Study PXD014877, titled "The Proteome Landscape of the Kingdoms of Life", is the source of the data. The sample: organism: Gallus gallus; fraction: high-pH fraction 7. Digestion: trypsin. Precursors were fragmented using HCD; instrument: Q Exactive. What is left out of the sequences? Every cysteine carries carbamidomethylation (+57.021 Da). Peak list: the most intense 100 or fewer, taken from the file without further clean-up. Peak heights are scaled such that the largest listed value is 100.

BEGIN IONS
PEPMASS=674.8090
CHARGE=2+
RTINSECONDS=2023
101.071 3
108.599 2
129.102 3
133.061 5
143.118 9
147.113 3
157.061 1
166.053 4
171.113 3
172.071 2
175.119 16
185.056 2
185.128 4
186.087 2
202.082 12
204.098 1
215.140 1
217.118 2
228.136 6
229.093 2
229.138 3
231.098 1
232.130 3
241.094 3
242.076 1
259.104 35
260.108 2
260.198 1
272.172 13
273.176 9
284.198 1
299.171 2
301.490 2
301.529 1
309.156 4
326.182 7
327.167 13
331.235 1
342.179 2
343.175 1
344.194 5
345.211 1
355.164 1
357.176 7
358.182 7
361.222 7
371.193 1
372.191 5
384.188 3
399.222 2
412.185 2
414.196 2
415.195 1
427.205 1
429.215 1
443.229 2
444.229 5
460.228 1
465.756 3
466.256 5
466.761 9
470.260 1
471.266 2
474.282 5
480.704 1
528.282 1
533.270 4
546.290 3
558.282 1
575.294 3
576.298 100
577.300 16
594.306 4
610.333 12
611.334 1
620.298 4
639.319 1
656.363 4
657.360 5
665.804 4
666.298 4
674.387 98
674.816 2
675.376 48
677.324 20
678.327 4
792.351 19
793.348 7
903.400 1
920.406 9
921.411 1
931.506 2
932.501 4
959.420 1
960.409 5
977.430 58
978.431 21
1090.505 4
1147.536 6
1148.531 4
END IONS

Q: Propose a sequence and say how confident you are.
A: SNGIGQDGSGDSVR
Assignment confidence: secure, 99%
Not ruled out: none

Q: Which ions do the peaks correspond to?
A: 101.07 = Imm-Q | 143.12 = GI-CO internal | 171.11 = GI internal | 172.07 = NG internal | 175.12 = y1 | 185.06 = b2-NH3 | 186.09 = GQ internal | 202.08 = b2 | 228.14 = GIG internal | 241.09 = b3-H2O | 242.08 = b3-NH3 | 259.10 = b3 | 260.11 = b3 13C | 299.17 = IGQ internal | 342.18 = NGIG internal | 344.19 = y3-NH3 | 355.16 = b4-NH3 | 361.22 = y3 | 372.19 = b4 | 412.19 = b5-NH3 | 414.20 = IGQD internal | 429.22 = b5 | 480.70 = y10-NH3++ | 533.27 = y5 | 620.30 = y6 | 665.80 = precursor-H2O++ | 666.30 = precursor-NH3++ | 677.32 = y7 | 678.33 = y7 13C | 792.35 = y8 | 793.35 = y8 13C | 920.41 = y9 | 921.41 = y9 13C | 959.42 = y10-H2O | 960.41 = y10-NH3 | 977.43 = y10 | 978.43 = y10 13C | 1090.51 = y11 | 1147.54 = y12 | 1148.53 = y12 13C

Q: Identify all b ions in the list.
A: b2, b3, b4 and b5.

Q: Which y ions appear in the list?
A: y1, y3, y5, y6, y7, y8, y9, y10, y11 and y12.

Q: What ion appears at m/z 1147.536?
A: Ion: y12. m/z: 1147.536. Corresponds to the last 12 residues (GIGQDGSGDSVR), charge 1+.